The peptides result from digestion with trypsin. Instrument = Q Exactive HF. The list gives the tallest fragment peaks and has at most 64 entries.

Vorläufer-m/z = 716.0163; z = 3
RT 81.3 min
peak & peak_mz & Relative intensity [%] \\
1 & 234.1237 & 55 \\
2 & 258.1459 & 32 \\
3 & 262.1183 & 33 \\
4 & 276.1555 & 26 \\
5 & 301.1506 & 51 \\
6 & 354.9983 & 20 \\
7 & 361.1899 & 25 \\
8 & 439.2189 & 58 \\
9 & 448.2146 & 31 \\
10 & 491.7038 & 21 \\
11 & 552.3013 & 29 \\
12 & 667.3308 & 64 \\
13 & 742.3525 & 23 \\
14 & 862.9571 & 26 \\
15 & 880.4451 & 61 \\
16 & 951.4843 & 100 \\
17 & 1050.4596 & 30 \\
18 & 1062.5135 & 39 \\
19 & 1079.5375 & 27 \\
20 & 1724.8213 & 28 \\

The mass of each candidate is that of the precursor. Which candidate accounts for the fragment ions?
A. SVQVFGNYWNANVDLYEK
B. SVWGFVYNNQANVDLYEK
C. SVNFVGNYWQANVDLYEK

Final answer: C, SVNFVGNYWQANVDLYEK. Matching b and y ions: 6 for A, 7 for B and 9 for C.

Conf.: 0.99
Assignments: internal NF-CO 234.1237, y2-H2O 258.1459, internal NF 262.1183, y2 276.1555, b3 301.1506, internal VNF 361.1899, y3 439.2189, b4 448.2146, y4 552.3013, y5 667.3308, y7 880.4451, y8 951.4843, b9-NH3 1050.4596, y9-NH3 1062.5135, y9 1079.5375